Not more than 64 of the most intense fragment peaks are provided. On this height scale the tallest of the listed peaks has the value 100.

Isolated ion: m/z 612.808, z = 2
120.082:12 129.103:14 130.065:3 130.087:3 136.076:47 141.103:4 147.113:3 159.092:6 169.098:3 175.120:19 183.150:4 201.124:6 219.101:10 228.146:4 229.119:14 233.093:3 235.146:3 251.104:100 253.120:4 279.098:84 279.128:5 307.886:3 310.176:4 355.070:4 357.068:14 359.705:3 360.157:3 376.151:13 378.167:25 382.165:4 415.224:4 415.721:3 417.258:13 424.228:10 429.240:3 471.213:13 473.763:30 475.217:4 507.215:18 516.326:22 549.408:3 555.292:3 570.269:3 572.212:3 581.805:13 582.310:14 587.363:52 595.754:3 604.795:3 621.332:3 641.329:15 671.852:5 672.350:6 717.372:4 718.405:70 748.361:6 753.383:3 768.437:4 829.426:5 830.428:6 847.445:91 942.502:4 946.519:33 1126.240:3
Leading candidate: DYVEMAVNKR - confident
PTMs: none
Monoisotopic mass: 1223.5969 Da
Intensity explained: 73%
Backbone bonds with an ion: 8 of 9
Organism: Homo sapiens
Ions assigned: Imm-Y (136.076); y1 (175.120); internal VE-CO (201.124); internal VE (229.119); a2 (251.104); b2 (279.098); y6^2+ (359.705); b3-H2O (360.157); b3 (378.167); y7-H2O^2+ (415.224); y3 (417.258); y7^2+ (424.228); y8^2+ (473.763); b4 (507.215); y4 (516.326); y9^2+ (555.292); y5 (587.363); y6 (718.405); y7-NH3 (830.428); y7 (847.445); y8 (946.519)

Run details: The biological source of the sample is Homo sapiens. The spectra were recorded with HCD fragmentation.